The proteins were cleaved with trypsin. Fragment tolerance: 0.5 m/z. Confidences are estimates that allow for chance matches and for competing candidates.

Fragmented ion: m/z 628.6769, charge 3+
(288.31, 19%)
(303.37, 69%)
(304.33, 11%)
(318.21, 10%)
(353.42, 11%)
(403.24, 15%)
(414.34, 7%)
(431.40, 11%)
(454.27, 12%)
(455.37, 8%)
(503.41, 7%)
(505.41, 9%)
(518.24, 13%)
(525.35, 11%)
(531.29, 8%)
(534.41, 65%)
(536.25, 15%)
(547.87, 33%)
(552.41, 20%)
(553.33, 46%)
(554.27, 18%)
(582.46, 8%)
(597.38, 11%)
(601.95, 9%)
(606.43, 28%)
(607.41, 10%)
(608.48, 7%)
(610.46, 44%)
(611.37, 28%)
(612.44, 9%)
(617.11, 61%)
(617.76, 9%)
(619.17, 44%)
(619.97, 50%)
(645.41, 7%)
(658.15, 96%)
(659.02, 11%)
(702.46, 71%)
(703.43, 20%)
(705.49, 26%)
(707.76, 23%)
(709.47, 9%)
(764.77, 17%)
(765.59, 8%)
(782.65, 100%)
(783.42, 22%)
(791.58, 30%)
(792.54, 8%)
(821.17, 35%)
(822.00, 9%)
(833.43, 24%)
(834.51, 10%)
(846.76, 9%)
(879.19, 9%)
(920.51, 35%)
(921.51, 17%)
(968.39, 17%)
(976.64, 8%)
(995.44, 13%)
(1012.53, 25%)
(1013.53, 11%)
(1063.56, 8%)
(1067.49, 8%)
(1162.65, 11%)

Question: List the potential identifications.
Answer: QDLNVPIKDGVVTSDKR
ID confidence: very high

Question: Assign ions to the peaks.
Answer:
m/z 303.37: y2
m/z 353.42: y6 2+
m/z 431.40: y8 2+
m/z 454.27: b4-NH3
m/z 503.41: b9-H2O 2+
m/z 505.41: y4
m/z 547.87: y15 3+
m/z 552.41: b5-H2O
m/z 606.43: y5
m/z 607.41: y5 isotope
m/z 658.15: y12 2+
m/z 705.49: y6
m/z 707.76: y13 2+
m/z 764.77: y14 2+
m/z 782.65: b15-H2O 2+
m/z 791.58: b15 2+
m/z 821.17: y15 2+
m/z 846.76: b16-H2O 2+
m/z 976.64: y9

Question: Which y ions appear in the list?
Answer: y2, y4, y5, y6, y8, y9, y12, y13, y14 and y15.